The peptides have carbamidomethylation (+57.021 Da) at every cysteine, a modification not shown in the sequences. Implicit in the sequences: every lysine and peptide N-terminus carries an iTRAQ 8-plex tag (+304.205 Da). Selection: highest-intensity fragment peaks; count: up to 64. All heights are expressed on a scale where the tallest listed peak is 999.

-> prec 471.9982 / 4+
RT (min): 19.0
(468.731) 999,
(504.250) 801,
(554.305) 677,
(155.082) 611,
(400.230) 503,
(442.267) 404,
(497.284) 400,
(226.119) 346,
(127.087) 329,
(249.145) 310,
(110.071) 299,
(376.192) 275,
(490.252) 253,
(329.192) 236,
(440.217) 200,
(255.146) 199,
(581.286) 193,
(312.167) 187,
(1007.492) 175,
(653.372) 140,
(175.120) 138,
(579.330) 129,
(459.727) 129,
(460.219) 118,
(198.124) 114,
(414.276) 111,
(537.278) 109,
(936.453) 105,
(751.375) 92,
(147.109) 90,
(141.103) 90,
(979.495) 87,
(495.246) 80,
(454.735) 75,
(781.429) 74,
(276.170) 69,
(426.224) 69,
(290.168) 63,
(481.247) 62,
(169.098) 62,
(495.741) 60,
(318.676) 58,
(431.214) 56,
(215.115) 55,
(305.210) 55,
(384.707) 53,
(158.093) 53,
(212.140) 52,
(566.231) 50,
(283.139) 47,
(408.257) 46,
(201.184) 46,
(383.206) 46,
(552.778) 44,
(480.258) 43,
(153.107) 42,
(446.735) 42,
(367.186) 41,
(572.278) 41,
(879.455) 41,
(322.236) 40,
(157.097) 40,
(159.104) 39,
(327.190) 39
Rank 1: HHGDQGAPGAVGPAGPR
Certainty: very strong, 99%
Modifications: only the fixed ones | Elemental formula: C73[13C]7H125N28[15N]O24 | Calculated monoisotopic mass: 1883.9657 Da | Precursor mass error: -1.1 ppm | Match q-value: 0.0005 | Cleavage: one end was not made by the enzyme
Annotation: y1 (175.120) | y3 (329.192) | y4 (400.230) | y5 (497.284) | y5²⁺ (249.145) | y6 (554.305) | y7 (653.372) | y7²⁺ (327.190) | y9 (781.429) | b1 (442.267) | b2 (579.330) | b2²⁺ (290.168) | b3²⁺ (318.676) | b4 (751.375) | b4²⁺ (376.192) | b5²⁺ (440.217) | b6 (936.453) | b6²⁺ (468.731) | b7 (1007.492) | b7²⁺ (504.250) | b8²⁺ (552.778) | b9²⁺ (581.286) | y1-NH3 (158.093) | y2-NH3 (255.146) | y3-NH3 (312.167) | y4-NH3 (383.206) | y5-NH3 (480.258) | y6-NH3 (537.278) | b4-H2O²⁺ (367.186) | b5-H2O²⁺ (431.214) | b6-H2O²⁺ (459.727) | b6-NH3²⁺ (460.219) | b7-H2O²⁺ (495.246) | b7-NH3²⁺ (495.741) | b9-H2O²⁺ (572.278) | a1 (414.276) | a7 (979.495) | int. PG-CO (127.087) | int. AP-CO (141.103) | int. PG (155.082) | int. VG (157.097) | int. AP (169.098) | int. GAP (226.119) | int. GAPG (283.139) | Imm-H (110.071) | tag ion (305.210)

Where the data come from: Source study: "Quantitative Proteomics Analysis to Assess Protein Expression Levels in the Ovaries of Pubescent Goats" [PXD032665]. The material is from Capra hircus. Experimental condition: strain: Anhui white goat; material: ovary; itraq mix: prepubertal and pubertal ovaries. Protease for the digest: trypsin. MS instrument: Q Exactive HF.